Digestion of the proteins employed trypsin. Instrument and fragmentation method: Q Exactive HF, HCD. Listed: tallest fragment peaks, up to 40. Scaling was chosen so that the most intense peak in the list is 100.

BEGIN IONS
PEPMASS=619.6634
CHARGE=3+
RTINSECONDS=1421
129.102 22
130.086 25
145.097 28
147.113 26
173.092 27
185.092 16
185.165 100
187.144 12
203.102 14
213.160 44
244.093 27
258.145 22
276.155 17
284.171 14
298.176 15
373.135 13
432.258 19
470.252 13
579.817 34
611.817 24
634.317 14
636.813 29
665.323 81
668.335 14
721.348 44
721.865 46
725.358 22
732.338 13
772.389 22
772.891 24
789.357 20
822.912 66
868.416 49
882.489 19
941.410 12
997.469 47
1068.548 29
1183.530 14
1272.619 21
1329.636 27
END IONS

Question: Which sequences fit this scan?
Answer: {"IVTTLGPATDRDNNLEK": "99%"}

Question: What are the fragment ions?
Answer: 129.102: y1-H2O, 130.086: y1-NH3, 145.097: int AT-CO, 147.113: y1, 173.092: int AT, 185.092: int TT-H2O, 185.165: a2, 203.102: int TT, 213.160: b2, 258.145: y2-H2O, 276.155: y2, 636.813: y11^2+, 665.323: y12^2+, 721.865: y13^2+, 772.389: y14^2+, 772.891: y14^2+ isotope, 822.912: y15^2+, 1272.619: y11, 1329.636: y12

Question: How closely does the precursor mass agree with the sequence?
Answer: Referenced to the computed m/z of 619.6619, the error is +2.4 ppm.

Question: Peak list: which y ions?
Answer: y1, y2, y11, y12, y13, y14 and y15.